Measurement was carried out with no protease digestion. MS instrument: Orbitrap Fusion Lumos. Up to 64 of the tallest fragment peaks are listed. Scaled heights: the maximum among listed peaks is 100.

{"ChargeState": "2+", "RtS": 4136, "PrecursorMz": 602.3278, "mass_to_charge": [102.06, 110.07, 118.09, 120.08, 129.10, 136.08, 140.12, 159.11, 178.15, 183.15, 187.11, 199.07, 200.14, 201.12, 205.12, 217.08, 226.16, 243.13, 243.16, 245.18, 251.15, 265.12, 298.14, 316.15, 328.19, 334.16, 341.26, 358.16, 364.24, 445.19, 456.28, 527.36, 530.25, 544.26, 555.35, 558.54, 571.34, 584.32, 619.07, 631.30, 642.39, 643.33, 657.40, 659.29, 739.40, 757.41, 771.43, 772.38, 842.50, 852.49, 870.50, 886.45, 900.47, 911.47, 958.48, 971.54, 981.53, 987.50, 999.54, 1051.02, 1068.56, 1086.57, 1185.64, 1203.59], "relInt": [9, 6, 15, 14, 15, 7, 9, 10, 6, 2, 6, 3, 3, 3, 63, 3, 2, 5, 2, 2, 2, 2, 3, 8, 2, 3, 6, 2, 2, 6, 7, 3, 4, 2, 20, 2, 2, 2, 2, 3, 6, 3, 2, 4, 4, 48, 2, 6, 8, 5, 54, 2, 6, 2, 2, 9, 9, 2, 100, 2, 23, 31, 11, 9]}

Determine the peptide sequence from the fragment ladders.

Given a precursor m/z of 602.3278 and a charge of 2+, the neutral mass equals 1202.641 Da.

y ions, from the C-terminus, starting at water plus a proton (19.018):
y1 118.09: +99.07 = V
y2 205.12: +87.03 = S
y3 334.16: +129.04 = E
From the last y ion up to MH+: 869.49 = an open gap

b ions, from the N-terminus, starting at a proton (1.007):
b(n) 341.26: +340.25 = an open gap
b(n) 456.28: +115.02 = D
b(n) 555.35: +99.07 = V
b(n) 642.39: +87.04 = S
b(n) 757.41: +115.02 = D
b(n) 870.50: +113.09 = L/I
b(n) 999.54: +129.04 = E
b(n) 1086.57: +87.03 = S
The gap from the last b ion to the whole peptide (MH+, less water) is 99.07, which corresponds to V

What the steps support is (340.25 Da)DVSDLESV; they leave the rest open. L stands for leucine or isoleucine, which have the same mass.

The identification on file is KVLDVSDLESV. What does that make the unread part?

340.25: KVL, 340.247 by calculation
The whole peptide comes to 1202.639 Da, against 1202.641 measured.

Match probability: 0.99
Annotation: 102.06: E immonium; 118.09: y1; 187.11: y2-H2O; 199.07: internal ES-H2O; 205.12: y2; 217.08: internal ES; 243.13: internal LE; 316.15: y3-H2O; 328.19: internal VLD; 334.16: y3; 341.26: b3; 358.16: internal DLE; 445.19: internal SDLE; 456.28: b4; 527.36: a5; 544.26: y5-H2O; 555.35: b5; 631.30: y6-H2O; 642.39: b6; 739.40: b7-H2O; 757.41: b7; 842.50: a8; 852.49: b8-H2O; 870.50: b8; 958.48: y9-H2O; 971.54: a9; 981.53: b9-H2O; 999.54: b9; 1068.56: b10-H2O; 1086.57: b10